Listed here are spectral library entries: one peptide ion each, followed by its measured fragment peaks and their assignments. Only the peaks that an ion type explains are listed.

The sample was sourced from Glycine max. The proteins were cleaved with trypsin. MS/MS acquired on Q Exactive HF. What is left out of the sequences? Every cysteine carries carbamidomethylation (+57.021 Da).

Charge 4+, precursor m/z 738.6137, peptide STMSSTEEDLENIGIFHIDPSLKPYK
203.1025 = 7.93 = internal TE-CO
215.1393 = 27.39 = internal LE-CO
217.0818 = 21.12 = internal ED-CO
219.0804 = 11.85 = internal MS
228.1341 = 10.55 = internal NI
231.0977 = 16.56 = internal TE
233.1278 = 15.06 = internal PY-CO
243.1338 = 11.35 = internal LE
244.0929 = 7.96 = internal EN
245.0764 = 15.95 = internal ED
261.1233 = 13.93 = internal PY
261.1591 = 9.43 = internal IF
285.1339 = 10.03 = internal FH
302.1206 = 18.51 = b(3)-H2O
310.1758 = 15.84 = y(2)
366.1778 = 8.87 = internal HID
389.1495 = 7.90 = b(4)-H2O
389.2189 = 9.44 = y(3)-H2O
407.1642 = 9.85 = b(4)
407.2281 = 100.00 = y(3)
416.7515 = 11.68 = y(7)++
426.2713 = 8.92 = internal PSLK
455.2405 = 10.82 = internal GIFH
513.2451 = 14.16 = internal FHID
535.3262 = 12.36 = y(4)
599.3378 = 14.60 = y(10)++
672.8676 = 11.07 = y(11)++
757.9225 = 36.08 = y(13)++
814.4747 = 11.38 = y(14)++
832.4938 = 83.50 = y(7)
871.4882 = 15.08 = y(15)++
936.0084 = 12.05 = y(16)++
947.5233 = 23.57 = y(8)
968.3524 = 9.02 = b(9)
1060.6115 = 19.48 = y(9)
1197.6589 = 16.04 = y(10)
1344.7362 = 14.49 = y(11)
1514.8358 = 10.25 = y(13)
Est. probability: 99%

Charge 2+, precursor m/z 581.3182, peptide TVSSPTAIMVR
86.0970 = 19.15 = imm L/I
157.1339 = 1.91 = internal AI-CO
171.1128 = 3.98 = internal PT-CO
173.1286 = 100.00 = a(2)
175.1189 = 8.09 = y(1)
181.0973 = 1.45 = internal PT-H2O
185.1286 = 1.51 = internal AI
199.1070 = 2.62 = internal PT
201.1233 = 29.57 = b(2)
270.1448 = 5.39 = b(3)-H2O
274.1869 = 1.61 = y(2)
288.1550 = 2.46 = b(3)
357.1783 = 2.62 = b(4)-H2O
383.2290 = 1.47 = internal PTAI
394.2276 = 6.24 = y(7)++
405.2287 = 3.48 = y(3)
518.3111 = 2.80 = y(4)
589.3520 = 5.08 = y(5)
690.3980 = 5.10 = y(6)
770.4216 = 1.86 = y(7)-NH3
787.4493 = 20.95 = y(7)
874.4813 = 6.82 = y(8)
961.5126 = 39.31 = y(9)
Est. probability: 99%

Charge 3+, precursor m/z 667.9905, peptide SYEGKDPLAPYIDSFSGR
141.1011 = 5.95 = internal AP-CO
158.0912 = 7.29 = y(1)-NH3
169.0959 = 7.56 = internal AP
175.1192 = 14.20 = y(1)
183.1491 = 8.59 = internal PL-CO
186.1225 = 8.34 = internal GK
207.1119 = 5.01 = internal SF-CO
211.1423 = 6.05 = internal PL
223.1076 = 100.00 = a(2)
232.1393 = 7.56 = y(2)
233.1283 = 87.33 = internal PY-CO
235.1068 = 5.39 = internal SF
251.1023 = 28.65 = b(2)
261.1233 = 57.95 = internal PY
282.1800 = 9.93 = internal PLA
302.1464 = 11.07 = y(3)-NH3
315.1652 = 7.82 = internal EGK
319.1718 = 11.11 = y(3)
326.1706 = 8.63 = internal DPL
374.2058 = 5.43 = internal PYI
397.2095 = 16.45 = internal DPLA
430.1919 = 9.09 = internal EGKD
466.2408 = 15.39 = y(4)
489.2342 = 10.20 = internal PYID
521.2521 = 22.45 = y(9)++
553.2723 = 92.19 = y(5)
650.2880 = 7.06 = y(6)-H2O
662.2810 = 8.10 = b(6)-H2O
680.2866 = 34.08 = b(6)
777.3367 = 12.79 = b(7)
781.3831 = 97.00 = y(7)
890.4301 = 15.43 = b(8)
943.4480 = 4.85 = b(9)-H2O
944.4471 = 60.90 = y(8)
961.4642 = 42.24 = b(9)
1041.4985 = 77.12 = y(9)
1112.5372 = 11.14 = y(10)
1322.6597 = 6.87 = y(12)
Est. probability: 99%

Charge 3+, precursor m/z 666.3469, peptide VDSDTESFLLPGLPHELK
147.1121 = 20.52 = y(1)
155.0813 = 23.69 = internal PG
183.1485 = 5.07 = internal LP-CO
187.1073 = 16.04 = a(2)
203.0655 = 4.67 = internal DS
211.1431 = 4.82 = internal LP
213.0859 = 3.46 = internal TE-H2O
215.1024 = 16.96 = b(2)
215.1383 = 11.57 = internal EL-CO
217.0805 = 3.72 = internal DT
231.0957 = 3.62 = internal TE
235.1172 = 21.13 = internal PH
243.1336 = 4.29 = internal EL
260.1966 = 12.21 = y(2)
267.1077 = 3.49 = internal HE
268.1646 = 15.37 = internal LPG
304.1134 = 3.60 = internal SDT
348.1934 = 8.23 = internal SFL
364.1600 = 22.50 = internal PHE
389.2412 = 4.09 = y(3)
445.7583 = 30.47 = y(8)++
477.2455 = 14.15 = internal LPHE
526.3000 = 5.44 = y(4)
605.3388 = 3.62 = y(5)-H2O
623.3493 = 58.01 = y(5)
631.3202 = 18.47 = internal PGLPHE
793.4586 = 18.20 = y(7)
863.3451 = 4.79 = b(8)-H2O
890.5073 = 100.00 = y(8)
1003.5919 = 12.56 = y(9)
Est. probability: 99%